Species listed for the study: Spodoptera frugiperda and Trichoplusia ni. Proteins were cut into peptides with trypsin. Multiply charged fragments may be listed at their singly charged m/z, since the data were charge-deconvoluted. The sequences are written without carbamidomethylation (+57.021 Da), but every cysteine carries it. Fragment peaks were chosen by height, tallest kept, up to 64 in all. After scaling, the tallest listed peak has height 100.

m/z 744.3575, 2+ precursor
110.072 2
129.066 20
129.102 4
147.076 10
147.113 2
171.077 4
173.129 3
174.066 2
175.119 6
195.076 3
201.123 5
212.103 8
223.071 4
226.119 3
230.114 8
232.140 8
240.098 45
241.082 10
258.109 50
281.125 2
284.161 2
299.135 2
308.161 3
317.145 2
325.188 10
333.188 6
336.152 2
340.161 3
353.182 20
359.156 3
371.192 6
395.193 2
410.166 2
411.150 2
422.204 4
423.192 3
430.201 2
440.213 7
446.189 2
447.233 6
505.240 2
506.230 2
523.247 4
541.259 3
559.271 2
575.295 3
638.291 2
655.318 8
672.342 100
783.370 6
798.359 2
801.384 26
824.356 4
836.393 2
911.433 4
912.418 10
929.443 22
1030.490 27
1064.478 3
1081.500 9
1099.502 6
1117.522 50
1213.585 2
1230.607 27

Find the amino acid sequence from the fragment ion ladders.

Precursor record: m/z 744.3575 | charge 2+ | neutral mass 1486.700 Da.

From a start of water plus a proton (19.018), the y ions read from the C-terminal end:
y1 175.119: +156.101 = R
y2 232.140: +57.021 = G
y3 333.188: +101.048 = T
y4 447.233: +114.045 = N
y5 575.295: +128.062 = Q
y6 672.342: +97.047 = P
y7 801.384: +129.042 = E
y8 929.443: +128.059 = Q
y9 1030.490: +101.047 = T
y10 1117.522: +87.032 = S
y11 1230.607: +113.085 = L/I
From the last y ion to the whole peptide (MH+): 257.10 = a gap that fits A + W, or C(+57.02) + P, or E + Q (order open)

b fragments, read from the N-terminus, starting with one proton (1.007):
b2 258.109: +257.102 = a gap that fits A + W, or C(+57.02) + P, or E + Q (order open)
b3 371.192: +113.083 = L/I
b5 559.271: +188.079 = a gap that fits G + M, or S + T (order open)

Combined: [gap 257.102]LSTQEPQNTGR. These steps give only the mass of each gap. L = Leu or Ile.

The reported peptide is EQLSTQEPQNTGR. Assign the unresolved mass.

The gap of 257.102 is EQ, calculated 257.101.
Total: 1486.701 Da calculated, 1486.700 Da from the precursor.

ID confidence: very high
Annotation:
175.119	y1
232.140	y2
333.188	y3
447.233	y4
575.295	y5
672.342	y6
801.384	y7
929.443	y8
1030.490	y9
1117.522	y10
1230.607	y11
258.109	b2
371.192	b3
559.271	b5
430.201	y4-NH3
655.318	y6-NH3
783.370	y7-H2O
911.433	y8-H2O
912.418	y8-NH3
1213.585	y11-NH3
240.098	b2-H2O
241.082	b2-NH3
353.182	b3-H2O
440.213	b4-H2O
541.259	b5-H2O
798.359	b7-H2O
230.114	a2
173.129	LS-CO internal
201.123	LS internal
226.119	PQ internal
299.135	STQ-H2O internal
317.145	STQ internal
340.161	PQN internal
359.156	TQE internal
446.189	STQE internal